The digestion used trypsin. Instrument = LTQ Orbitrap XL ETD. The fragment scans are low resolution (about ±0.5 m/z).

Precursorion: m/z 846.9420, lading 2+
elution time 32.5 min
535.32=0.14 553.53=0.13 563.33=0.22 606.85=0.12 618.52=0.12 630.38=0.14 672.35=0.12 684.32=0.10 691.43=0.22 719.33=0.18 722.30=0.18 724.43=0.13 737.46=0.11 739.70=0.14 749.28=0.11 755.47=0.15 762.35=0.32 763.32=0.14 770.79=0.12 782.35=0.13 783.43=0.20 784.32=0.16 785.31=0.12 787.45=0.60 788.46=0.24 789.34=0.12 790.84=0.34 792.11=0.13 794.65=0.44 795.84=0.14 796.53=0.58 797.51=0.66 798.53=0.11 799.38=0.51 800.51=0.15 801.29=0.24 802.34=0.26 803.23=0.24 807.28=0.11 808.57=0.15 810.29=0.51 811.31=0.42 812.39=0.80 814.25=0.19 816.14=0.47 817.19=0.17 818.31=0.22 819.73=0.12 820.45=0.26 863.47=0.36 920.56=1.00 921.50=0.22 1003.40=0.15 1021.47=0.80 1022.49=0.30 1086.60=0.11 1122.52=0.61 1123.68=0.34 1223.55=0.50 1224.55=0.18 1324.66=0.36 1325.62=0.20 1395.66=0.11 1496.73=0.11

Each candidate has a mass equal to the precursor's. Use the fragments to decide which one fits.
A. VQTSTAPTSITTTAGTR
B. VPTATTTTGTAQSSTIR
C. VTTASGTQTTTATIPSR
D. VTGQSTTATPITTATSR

Option B.

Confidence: confident, 99%
Marked peaks: y5+ (563.33), y6+ (691.43), y7+ (762.35), y8+ (863.47), y9+ (920.56), y10+ (1021.47), y11+ (1122.52), y12+ (1223.55), y13+ (1324.66), y14+ (1395.66), y15+ (1496.73), y16++ (797.51), b7+ (672.35), b9-H2O+ (812.39), y7+ M+1 (763.32), y9+ M+1 (921.50), y10+ M+1 (1022.49), y11+ M+1 (1123.68), y12+ M+1 (1224.55), y13+ M+1 (1325.62)